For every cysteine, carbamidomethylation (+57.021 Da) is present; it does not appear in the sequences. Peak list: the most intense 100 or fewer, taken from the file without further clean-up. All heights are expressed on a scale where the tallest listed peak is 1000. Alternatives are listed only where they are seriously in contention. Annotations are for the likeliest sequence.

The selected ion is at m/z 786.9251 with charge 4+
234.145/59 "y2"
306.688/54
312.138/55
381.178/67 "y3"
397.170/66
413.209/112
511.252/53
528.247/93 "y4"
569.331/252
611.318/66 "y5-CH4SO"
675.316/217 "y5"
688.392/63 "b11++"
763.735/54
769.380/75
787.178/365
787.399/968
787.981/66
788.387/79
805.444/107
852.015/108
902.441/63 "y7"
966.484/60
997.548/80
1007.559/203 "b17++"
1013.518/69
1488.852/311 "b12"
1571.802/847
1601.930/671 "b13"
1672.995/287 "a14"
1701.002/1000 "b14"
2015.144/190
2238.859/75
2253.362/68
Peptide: TIVRFNRPFLMIIVPTDTQNIFFM(ox)SK
ID confidence: 90%
Close rivals: none found
Modified residues: oxidation on M24; Monoisotopic mass: 3143.6664 Da; Intensity explained: 45%; Bond coverage: 10 of 25; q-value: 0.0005; From protein: Alpha-1-antichymotrypsin (SERPINA3, P01011); Residues: 391-416; Organism: Homo sapiens; Measured neutral mass: 3143.671 Da; Stretches of unproven order: T1-M11, P15-D17, T18-Q19, N20-I21, S25-K26

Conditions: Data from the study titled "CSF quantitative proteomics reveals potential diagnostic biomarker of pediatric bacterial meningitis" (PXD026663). Sampled organism(s): Homo sapiens. Sample details: material: cerebrospinal fluid. The digest was prepared with trypsin. These spectra were measured on Q Exactive. Fragments with a clear isotope pattern were recalculated as singly charged ions.